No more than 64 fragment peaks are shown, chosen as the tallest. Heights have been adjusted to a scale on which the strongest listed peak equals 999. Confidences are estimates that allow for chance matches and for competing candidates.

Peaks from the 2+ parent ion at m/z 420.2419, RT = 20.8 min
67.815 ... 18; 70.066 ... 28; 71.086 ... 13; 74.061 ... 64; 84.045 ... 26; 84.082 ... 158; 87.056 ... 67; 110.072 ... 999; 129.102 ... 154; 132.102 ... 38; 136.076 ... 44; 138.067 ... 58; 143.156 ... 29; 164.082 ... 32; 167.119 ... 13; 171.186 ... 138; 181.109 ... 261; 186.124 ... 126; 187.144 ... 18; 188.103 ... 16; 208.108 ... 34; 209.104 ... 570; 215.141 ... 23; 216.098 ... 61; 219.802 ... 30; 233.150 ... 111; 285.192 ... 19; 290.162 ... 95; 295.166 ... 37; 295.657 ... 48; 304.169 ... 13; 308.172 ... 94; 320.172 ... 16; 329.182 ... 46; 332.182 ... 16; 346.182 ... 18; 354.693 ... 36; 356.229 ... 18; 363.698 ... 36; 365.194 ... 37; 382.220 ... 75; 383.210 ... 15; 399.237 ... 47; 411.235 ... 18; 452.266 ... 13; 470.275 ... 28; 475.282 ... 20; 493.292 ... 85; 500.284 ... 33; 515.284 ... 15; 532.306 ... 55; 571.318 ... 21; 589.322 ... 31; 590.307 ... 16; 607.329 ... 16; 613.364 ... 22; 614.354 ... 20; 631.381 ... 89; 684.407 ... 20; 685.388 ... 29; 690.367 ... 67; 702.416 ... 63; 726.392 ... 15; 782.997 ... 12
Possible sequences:
* HAVGKNTL, probability 0.99
PTMs: none; Molecular formula: C36H62N12O11; Calculated monoisotopic mass: 838.4661 Da; Precursor mass error: +3.7 ppm; Matched intensity: 80%; Backbone bonds with an ion: 7 of 7; From protein: Dolichyl-diphosphooligosaccharide--protein glycosyltransferase 48 kDa subunit (DDOST, P39656); Residues whose order the peaks leave open: none
Ion assignments: 74.061 immonium T | 84.082 immonium K-NH3 | 87.056 immonium N | 110.072 immonium H | 132.102 y1 | 181.109 a2 | 186.124 internal GK | 188.103 internal NT-CO | 209.104 b2 | 215.141 y2-H2O | 216.098 internal NT | 233.150 y2 | 285.192 internal VGK | 290.162 b3-H2O | 295.166 b6-H2O(2+) | 295.657 b6-NH3(2+) | 304.169 b6(2+) | 308.172 b3 | 329.182 y3-H2O | 346.182 b7-NH3(2+) | 354.693 b7(2+) | 356.229 internal AVGK | 365.194 b4 | 399.237 internal VGKN | 411.235 precursor-H2O(2+) | 475.282 y4 | 493.292 b5 | 515.284 y5-NH3 | 532.306 y5 | 589.322 b6-H2O | 590.307 b6-NH3 | 607.329 b6 | 613.364 y6-H2O | 614.354 y6-NH3 | 631.381 y6 | 684.407 y7-H2O | 685.388 y7-NH3 | 690.367 b7-H2O | 702.416 y7

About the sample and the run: Sample: Homo sapiens. Sample details: extract: MHC class I immunoprecipitated peptides. Data were acquired on peptides that had not been treated with a protease. Note that the instrument was orbitrap.